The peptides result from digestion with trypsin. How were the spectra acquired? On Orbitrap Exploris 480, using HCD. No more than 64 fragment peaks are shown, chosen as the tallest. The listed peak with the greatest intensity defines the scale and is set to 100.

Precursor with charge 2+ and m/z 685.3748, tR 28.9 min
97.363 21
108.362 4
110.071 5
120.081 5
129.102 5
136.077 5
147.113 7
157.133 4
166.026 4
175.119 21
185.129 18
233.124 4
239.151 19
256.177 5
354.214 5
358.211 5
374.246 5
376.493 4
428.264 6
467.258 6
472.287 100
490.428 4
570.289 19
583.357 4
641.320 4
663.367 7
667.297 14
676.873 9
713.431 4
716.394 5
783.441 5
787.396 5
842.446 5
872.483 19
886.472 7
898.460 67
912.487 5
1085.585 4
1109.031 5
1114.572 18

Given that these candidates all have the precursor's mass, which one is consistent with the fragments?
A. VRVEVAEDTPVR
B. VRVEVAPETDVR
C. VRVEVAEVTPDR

Candidate A: VRVEVAEDTPVR. Compare the matched b and y ions: 9 for A, 6 for B and 7 for C.

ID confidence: 99%
Annotation: 472.287 is y4+, 898.460 is b8+, 175.119 is y1+, 570.289 is y5-NH3+, 239.151 is b2-NH3+, 1114.572 is y10+, 676.873 is precursor-NH3++, 886.472 is y8+, 467.258 is b4-NH3+, 783.441 is b7+, 354.214 is y3-NH3+, 256.177 is b2+, 787.396 is y7+, 583.357 is b5+